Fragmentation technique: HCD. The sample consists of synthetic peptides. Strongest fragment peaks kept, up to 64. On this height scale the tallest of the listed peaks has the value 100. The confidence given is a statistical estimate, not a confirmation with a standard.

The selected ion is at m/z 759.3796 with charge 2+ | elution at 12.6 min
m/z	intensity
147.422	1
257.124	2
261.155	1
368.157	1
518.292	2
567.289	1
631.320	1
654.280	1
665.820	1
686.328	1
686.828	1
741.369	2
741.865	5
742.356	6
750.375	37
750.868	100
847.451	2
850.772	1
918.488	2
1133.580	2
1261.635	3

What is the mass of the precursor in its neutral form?
1516.745 Da, calculated as (m/z − 1.00728) × 2.

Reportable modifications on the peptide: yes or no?
The answer is no.

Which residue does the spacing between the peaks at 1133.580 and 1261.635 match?
It works out to 128.055, which fits glutamine (Q) (residue mass 128.059).

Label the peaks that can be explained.
  261.16 y2 +NK
  518.29 y4 +EK
  847.45 y7 +SEI
  918.49 y8 +A
  1133.58 y10 +SQ
  567.29 y10²⁺
  1261.64 y11 +Q
  631.32 y11²⁺
  257.12 b2 +QQ
  686.33 b12²⁺
  368.16 b3-NH3
  654.28 b6-NH3
  750.38 parent-H2O²⁺
  750.87 parent-NH3²⁺
  686.83 b12²⁺ iso1

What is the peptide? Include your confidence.
QQQSQASEIEKNK, 0.99

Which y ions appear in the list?
y2, y4, y7, y8, y10 and y11.

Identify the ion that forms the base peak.
Ion parent-NH3²⁺ is the peak at m/z 750.868: the whole peptide after loss of ammonia.

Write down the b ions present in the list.
b2 and b12.